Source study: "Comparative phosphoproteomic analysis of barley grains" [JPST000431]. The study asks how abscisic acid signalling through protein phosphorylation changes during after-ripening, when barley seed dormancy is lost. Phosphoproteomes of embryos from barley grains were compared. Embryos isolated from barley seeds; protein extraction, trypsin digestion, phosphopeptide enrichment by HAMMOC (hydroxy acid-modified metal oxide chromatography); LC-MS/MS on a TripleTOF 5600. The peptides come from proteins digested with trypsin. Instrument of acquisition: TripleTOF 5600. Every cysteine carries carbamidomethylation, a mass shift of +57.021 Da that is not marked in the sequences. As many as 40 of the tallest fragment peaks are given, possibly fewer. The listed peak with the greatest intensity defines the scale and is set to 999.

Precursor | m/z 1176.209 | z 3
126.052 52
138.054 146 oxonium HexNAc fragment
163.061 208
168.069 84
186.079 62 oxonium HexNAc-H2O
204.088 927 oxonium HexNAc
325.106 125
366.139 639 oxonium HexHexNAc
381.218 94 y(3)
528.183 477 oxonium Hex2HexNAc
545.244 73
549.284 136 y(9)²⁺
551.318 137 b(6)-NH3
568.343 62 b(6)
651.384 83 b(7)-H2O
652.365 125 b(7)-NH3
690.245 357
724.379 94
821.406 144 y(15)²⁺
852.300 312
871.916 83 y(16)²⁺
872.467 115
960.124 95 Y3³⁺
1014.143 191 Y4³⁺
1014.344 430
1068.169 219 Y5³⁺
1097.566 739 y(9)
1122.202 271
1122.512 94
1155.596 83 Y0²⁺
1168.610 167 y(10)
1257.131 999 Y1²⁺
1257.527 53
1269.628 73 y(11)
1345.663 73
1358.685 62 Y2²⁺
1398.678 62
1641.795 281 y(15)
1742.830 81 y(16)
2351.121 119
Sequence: VAVAN[Glycan:HexNAc2Hex5]ITPGSMTAPYLNTQSFK (0.90)
Modifications: an N-glycan of composition HexNAc2Hex5 on N5
Monoisotopic mass: 3525.5954 Da
Intensity explained: 71%
Observed mass: 3525.605 Da
Order not fixed by the main ion series: V1-I6, P8-M11, P14-Q19, S20-K22